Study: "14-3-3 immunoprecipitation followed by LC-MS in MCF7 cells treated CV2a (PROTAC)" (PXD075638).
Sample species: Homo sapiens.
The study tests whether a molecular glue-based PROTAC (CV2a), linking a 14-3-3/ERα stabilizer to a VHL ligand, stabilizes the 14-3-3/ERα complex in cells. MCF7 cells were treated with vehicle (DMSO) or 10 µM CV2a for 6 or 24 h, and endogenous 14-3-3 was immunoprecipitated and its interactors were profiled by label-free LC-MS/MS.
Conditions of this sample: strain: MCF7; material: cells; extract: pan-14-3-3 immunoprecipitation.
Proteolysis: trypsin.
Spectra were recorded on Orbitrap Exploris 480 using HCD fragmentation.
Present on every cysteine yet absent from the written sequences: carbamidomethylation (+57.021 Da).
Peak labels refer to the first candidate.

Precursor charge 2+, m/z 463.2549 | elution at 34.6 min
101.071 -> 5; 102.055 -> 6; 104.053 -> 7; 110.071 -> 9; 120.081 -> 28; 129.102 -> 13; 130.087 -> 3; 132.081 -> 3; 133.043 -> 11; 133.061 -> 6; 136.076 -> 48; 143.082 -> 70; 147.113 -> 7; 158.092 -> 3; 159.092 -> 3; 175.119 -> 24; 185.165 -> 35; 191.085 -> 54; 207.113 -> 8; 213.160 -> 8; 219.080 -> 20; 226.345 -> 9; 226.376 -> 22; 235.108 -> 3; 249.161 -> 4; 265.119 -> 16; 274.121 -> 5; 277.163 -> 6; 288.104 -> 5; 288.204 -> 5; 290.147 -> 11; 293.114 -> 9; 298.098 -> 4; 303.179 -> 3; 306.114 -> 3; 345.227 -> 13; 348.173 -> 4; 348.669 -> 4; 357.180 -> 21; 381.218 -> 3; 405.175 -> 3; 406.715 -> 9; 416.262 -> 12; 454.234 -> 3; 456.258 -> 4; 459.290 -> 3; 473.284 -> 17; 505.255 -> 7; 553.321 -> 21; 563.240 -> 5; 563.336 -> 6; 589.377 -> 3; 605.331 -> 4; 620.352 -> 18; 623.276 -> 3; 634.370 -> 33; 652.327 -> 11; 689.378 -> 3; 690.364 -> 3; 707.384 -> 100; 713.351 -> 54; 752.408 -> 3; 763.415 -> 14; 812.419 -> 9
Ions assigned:
| m/z | ion |
|---|---|
| 101.071 | imm(Q) |
| 110.071 | imm(H) |
| 133.043 | imm(C(cam)) |
| 158.092 | y1-NH3+ |
| 175.119 | y1+ |
| 185.165 | a2+ |
| 213.160 | b2+ |
| 277.163 | y4++ |
| 288.204 | y2+ |
| 348.669 | y5-NH3++ |
| 357.180 | y5++ |
| 406.715 | y6++ |
| 416.262 | y3+ |
| 553.321 | y4+ |
| 713.351 | y5+ |
| 812.419 | y6+ |
Peptide call: LVCHQIR
Confidence: 99%
Competing matches: -
Calculated mass: 924.4964 Da
Intensity explained: 27%
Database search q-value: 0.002
Protein: Unconventional myosin-Ib (MYO1B, O43795)
Residues: 611-617
Precursor neutral mass: 924.495 Da
Specificity: one end was not made by the enzyme
Order not shown by the fragments: none